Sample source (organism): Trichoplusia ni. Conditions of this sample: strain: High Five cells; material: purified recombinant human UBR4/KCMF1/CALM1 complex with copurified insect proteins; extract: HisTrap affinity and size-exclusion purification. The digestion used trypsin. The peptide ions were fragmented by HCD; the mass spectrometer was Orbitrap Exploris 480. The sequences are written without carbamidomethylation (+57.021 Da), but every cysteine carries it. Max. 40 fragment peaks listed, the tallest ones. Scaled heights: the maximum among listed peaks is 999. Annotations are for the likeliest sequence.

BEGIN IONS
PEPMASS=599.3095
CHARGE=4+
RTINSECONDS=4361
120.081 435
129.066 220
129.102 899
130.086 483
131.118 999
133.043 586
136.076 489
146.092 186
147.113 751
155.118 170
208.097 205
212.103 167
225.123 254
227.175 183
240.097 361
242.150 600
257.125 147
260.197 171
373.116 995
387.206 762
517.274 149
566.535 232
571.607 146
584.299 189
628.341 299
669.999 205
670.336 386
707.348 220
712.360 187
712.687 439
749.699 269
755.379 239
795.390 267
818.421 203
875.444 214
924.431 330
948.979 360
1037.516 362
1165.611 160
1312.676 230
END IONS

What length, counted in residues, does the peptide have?
Length: 19 residues.

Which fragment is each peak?
147.113 = y1; 260.197 = y2; 795.390 = y6; 924.431 = y7; 1037.516 = y8; 1165.611 = y9; 1312.676 = y10; 818.421 = y13++; 875.444 = y14++; 948.979 = y15++; 242.150 = b2; 129.102 = y1-H2O; 130.086 = y1-NH3; 225.123 = b2-NH3; 257.125 = int(QQ); 120.081 = immonium F; 136.076 = immonium Y

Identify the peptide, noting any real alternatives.
LQQQFNSHVFKLEQDEYIK (confident)

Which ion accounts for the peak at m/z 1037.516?
m/z 1037.516 represents y8, namely the last 8 residues (LEQDEYIK), charge 1+.

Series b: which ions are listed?
b2.